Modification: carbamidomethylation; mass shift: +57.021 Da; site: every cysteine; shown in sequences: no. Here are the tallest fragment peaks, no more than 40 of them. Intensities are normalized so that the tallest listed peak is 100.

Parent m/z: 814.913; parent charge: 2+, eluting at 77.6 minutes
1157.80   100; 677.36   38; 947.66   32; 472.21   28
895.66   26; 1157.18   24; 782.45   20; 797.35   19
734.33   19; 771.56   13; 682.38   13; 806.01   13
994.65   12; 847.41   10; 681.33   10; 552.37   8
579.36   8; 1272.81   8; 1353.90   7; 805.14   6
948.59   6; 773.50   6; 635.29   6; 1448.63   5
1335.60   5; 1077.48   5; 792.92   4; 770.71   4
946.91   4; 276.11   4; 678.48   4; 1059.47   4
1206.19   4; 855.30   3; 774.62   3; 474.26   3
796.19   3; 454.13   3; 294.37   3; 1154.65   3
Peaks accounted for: y2 +LR[+6.0201] at 294.37, y4 +EE at 552.37, y5 +E at 681.33, y6 +T at 782.45, y7 +L at 895.66, y8 +V at 994.65, y9 +Y at 1157.80, y9(2+) at 579.36, y10 +D at 1272.81, b5 at 472.21, b6 +Y at 635.29, b7 +V at 734.33, b8 +L at 847.41, b10 +TE at 1077.48, b12 +EE at 1335.60, b13 +L at 1448.63, b5-18 at 454.13, b10-18 at 1059.47, precursor-18(2+) at 806.01
Candidates, best first:
1. DLGADYVLTEEELR[+6.0201]: confident
Modifications: a heavy SILAC label on R14 | Elemental formula: C64[13C]6H111N17O27 | Monoisotopic mass: 1627.8037 Da | Intensity explained: 59% | Cleavages seen: 9 of 13 | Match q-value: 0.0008 | Protein: Enoyl-[acyl-carrier-protein] reductase, mitochondrial (Mecr, Q9DCS3) | Measured neutral mass: 1627.811 Da | Order not shown by the fragments: D1-A4

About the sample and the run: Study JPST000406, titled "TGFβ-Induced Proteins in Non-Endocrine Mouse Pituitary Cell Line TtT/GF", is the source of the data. The material is from Mus musculus. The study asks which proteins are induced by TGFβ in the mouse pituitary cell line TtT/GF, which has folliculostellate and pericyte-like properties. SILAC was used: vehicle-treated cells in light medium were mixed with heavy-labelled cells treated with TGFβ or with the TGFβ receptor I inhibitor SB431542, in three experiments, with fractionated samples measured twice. Recorded for this sample: strain: TtT/GF; material: cultured cells; silac mix: vehicle (light) and SB431542 TGFβ receptor I inhibitor (heavy); fraction: fraction 1. The proteins underwent trypsin digestion. Mass spectrometer used: LTQ Orbitrap. Fragments were measured at unit resolution, so match them within 0.5 m/z.